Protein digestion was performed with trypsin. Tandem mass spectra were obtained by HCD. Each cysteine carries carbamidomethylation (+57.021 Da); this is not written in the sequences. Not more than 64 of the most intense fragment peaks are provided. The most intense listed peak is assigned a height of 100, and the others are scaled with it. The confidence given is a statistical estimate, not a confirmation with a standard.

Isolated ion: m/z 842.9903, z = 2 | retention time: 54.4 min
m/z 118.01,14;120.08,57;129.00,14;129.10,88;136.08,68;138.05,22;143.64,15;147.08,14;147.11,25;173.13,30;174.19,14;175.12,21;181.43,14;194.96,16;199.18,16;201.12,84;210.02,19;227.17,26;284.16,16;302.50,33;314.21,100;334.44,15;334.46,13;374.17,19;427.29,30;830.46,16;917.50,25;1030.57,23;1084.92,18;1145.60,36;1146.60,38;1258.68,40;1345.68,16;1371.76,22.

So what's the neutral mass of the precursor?
It comes to 1683.966 Da, via (m/z − 1.00728) × 2.

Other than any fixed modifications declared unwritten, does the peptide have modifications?
Nope.

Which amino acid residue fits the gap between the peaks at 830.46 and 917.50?
Taking the difference yields 87.04, in agreement with serine (S), residue mass 87.03.

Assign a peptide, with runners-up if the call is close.
1) SLILLDLSYNHLRK, 0.99

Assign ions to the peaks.
147.11 = y1, 830.46 = y6, 917.50 = y7, 1030.57 = y8, 1145.60 = y9, 1258.68 = y10, 1371.76 = y11, 201.12 = b2, 314.21 = b3, 427.29 = b4, 129.10 = y1-H2O, 173.13 = a2, 199.18 = internal LI-CO, 227.17 = internal LI, 136.08 = imm Y, 1146.60 = y9 M+1

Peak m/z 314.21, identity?
Ion: b3. m/z: 314.21. Corresponds to the first 3 residues (SLI), charge 1+.

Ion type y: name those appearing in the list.
y1, y6, y7, y8, y9, y10 and y11.